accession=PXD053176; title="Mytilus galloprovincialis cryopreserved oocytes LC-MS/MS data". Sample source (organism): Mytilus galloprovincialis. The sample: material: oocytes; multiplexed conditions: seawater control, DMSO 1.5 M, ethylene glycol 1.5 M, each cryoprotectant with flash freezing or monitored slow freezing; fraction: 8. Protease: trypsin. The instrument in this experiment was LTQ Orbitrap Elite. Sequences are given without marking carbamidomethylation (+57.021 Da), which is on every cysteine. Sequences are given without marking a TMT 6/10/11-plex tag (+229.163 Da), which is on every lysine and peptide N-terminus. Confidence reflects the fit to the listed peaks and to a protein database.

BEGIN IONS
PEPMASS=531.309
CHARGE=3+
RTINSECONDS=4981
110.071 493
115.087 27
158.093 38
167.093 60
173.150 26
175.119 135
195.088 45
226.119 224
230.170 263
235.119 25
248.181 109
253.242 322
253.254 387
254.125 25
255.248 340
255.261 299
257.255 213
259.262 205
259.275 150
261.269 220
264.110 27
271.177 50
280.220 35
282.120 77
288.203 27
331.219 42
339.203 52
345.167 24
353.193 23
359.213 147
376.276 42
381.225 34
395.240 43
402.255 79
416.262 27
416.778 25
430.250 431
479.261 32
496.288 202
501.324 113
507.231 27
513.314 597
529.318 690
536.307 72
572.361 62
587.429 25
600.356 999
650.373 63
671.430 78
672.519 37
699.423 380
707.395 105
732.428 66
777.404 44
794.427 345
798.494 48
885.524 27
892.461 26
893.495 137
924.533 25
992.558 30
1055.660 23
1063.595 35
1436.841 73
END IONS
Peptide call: EAVAVVSGHPQIR (90%)
Chemical formula: C67[13C]4H119N20[15N]O20
Theoretical neutral mass: 1590.9045 Da
Share of listed intensity explained: 68%
Protein match: Vitellogenin (MGAL_10B083961, A0A8B6F3S5)
Protein's organism: Mytilus galloprovincialis
Observed mass: 1590.905 Da
Residues the ladder does not order: none
Marked peaks: imm(H) = 110.071, y1-NH3 = 158.093, int. GH-CO = 167.093, y1 = 175.119, int. GH = 195.088, int. PQ = 226.119, whole tag = 230.170, int. HP = 235.119, int. SGH-H2O = 264.110, y2-NH3 = 271.177, int. SGH = 282.120, y2 = 288.203, a1 = 331.219, int. PQI = 339.203, b1 = 359.213, a2 = 402.255, y3 = 416.262, b2 = 430.250, y4-NH3 = 496.288, a3 = 501.324, y4 = 513.314, b3 = 529.318, a4 = 572.361, b4 = 600.356, y5 = 650.373, a5 = 671.430, b5 = 699.423, y6 = 707.395, y7-NH3 = 777.404, y7 = 794.427, b6 = 798.494, b7 = 885.524, y8 = 893.495, b8-H2O = 924.533, y9 = 992.558, y10 = 1063.595